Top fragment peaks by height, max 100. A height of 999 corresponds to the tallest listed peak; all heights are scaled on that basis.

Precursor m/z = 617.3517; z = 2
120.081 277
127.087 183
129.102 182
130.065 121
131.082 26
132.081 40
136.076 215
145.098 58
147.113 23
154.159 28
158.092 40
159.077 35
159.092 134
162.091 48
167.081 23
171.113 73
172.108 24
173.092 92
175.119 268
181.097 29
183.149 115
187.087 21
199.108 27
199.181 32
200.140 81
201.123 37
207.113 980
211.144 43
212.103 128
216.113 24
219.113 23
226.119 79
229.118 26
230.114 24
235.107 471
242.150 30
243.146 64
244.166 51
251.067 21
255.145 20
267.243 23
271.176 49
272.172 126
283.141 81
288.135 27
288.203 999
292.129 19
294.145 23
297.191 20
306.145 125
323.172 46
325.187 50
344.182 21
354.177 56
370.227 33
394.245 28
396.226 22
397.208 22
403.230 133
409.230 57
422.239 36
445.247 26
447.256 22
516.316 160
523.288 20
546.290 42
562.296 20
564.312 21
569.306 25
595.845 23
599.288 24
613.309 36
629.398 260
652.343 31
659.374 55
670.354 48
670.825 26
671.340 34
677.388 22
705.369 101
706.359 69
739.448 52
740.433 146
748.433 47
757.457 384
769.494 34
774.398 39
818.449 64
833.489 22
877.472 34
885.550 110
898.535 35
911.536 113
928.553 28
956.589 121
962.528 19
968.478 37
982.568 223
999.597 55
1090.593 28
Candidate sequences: {"SFAK[+43.0058]QLLDLR": "90%"}
Formula: C55H92N16O16 | Calculated monoisotopic mass: 1232.6877 Da | Explained intensity: 56% | Cleavages seen: 8 of 9 | Protein: Glucose-6-phosphate 1-dehydrogenase (PTSG_00304, F2TW37) | Species: Salpingoeca rosetta | Residues the ladder does not order: S1-F2
Fragment assignments:
- 120.081: Imm-F
- 158.092: y1-NH3
- 175.119: y1
- 201.123: int. LD-CO
- 207.113: a2
- 219.113: int. FA
- 229.118: int. LD
- 235.107: b2
- 242.150: int. QL
- 243.146: int. AK[+43.0058]
- 271.176: y2-NH3
- 288.135: b3-H2O
- 288.203: y2
- 306.145: b3
- 370.227: y6-H2O++
- 403.230: y3
- 516.316: y4
- 629.398: y5
- 739.448: y6-H2O
- 740.433: y6-NH3
- 757.457: y6
- 911.536: y7-NH3
- 928.553: y7
- 982.568: y8-NH3
- 999.597: y8

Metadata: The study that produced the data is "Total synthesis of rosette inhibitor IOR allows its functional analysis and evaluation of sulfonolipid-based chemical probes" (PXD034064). Proteins were subjected to digestion with trypsin.